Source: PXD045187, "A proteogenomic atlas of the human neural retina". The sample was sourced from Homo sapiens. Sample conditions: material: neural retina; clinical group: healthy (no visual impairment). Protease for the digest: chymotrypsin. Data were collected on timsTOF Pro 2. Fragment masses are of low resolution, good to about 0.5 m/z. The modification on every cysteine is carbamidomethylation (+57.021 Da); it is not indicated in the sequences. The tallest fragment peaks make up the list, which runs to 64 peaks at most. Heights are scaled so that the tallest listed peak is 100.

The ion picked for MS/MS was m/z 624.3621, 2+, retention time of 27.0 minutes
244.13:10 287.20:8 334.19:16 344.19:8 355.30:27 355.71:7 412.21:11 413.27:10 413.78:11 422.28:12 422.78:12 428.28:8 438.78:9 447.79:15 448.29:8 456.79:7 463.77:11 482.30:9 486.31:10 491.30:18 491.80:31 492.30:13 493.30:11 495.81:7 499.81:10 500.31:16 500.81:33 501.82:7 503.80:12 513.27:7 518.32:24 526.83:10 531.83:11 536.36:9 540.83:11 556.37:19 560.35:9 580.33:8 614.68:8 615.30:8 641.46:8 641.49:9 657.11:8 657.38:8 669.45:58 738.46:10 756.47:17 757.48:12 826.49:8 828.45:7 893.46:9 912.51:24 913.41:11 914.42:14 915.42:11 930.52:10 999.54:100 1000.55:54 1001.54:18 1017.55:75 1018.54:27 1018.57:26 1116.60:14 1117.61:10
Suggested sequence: KILGSGISSSSVL
Confidence in the match: secure
Formula: C54H98N14O19
Precursor mass error: -2.9 ppm
Neutral mass: 1246.710 Da
Specificity: one end was not made by the enzyme
Explained peaks:
y(5)	492.30
y(10)	893.46
b(3)	355.30
b(4)	412.21
b(6)	556.37
b(7)	669.45
b(8)	756.47
b(10)	930.52
b(11)	1017.55
b(12)	1116.60
b(5)-NH3	482.30
b(8)-H2O	738.46
b(9)-NH3	826.49
b(10)-H2O	912.51
b(10)-H2O++	456.79
b(11)-H2O	999.54
a(7)	641.49
precursor-H2O++	615.30
b(10)-H2O 13C	913.41
b(11)-H2O 13C	1000.55
b(11) 13C	1018.54
b(12) 13C	1117.61